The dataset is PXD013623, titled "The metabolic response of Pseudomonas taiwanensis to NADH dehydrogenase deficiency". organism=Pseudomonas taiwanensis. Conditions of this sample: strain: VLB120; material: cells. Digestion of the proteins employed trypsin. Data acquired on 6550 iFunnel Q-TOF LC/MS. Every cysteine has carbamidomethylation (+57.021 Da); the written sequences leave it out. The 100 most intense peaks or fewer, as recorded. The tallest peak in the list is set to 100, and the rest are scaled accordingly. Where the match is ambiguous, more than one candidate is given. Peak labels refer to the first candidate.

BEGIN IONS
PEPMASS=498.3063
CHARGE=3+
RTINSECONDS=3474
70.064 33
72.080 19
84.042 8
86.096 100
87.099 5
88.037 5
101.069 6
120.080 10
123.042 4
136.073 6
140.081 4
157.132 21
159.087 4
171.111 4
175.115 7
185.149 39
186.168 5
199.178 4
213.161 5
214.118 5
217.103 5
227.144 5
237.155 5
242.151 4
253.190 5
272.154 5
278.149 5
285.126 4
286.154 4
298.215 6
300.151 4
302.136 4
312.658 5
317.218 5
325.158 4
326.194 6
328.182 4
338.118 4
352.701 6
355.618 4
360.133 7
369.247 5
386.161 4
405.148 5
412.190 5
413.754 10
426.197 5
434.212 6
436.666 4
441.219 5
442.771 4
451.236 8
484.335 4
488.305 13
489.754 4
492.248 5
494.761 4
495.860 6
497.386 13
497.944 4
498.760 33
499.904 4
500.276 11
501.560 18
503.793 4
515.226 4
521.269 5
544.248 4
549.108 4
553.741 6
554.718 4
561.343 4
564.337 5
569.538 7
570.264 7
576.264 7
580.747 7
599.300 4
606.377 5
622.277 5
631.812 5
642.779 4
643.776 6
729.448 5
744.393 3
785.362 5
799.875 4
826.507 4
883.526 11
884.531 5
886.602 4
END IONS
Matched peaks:
70.064  P immonium
72.080  V immonium
86.096  L/I immonium
87.099  L/I immonium 13C
101.069  Q immonium
157.132  a2
242.151  internal-AAV
298.215  b3
369.247  b4
413.754  y8²⁺
488.305  y4
729.448  y7
826.507  y8
883.526  y9
884.531  y9 13C
Proposed sequence: ALLALQGPAAVEVLK
Conf.: 0.90
Not ruled out: none found
Chemical formula: C69H121N17O19
Calculated monoisotopic mass: 1491.9025 Da
Matched intensity: 35%
Bonds covered: 6 of 14
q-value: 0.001
Protein match: aminomethyltransferase (gcvT, A0ABR6V4U9)
Location: 146-160
Species: Pseudomonas taiwanensis
Observed mass: 1491.897 Da
Order not shown by the fragments: A1-L3, L5-Q6, A9-V11, E12-K15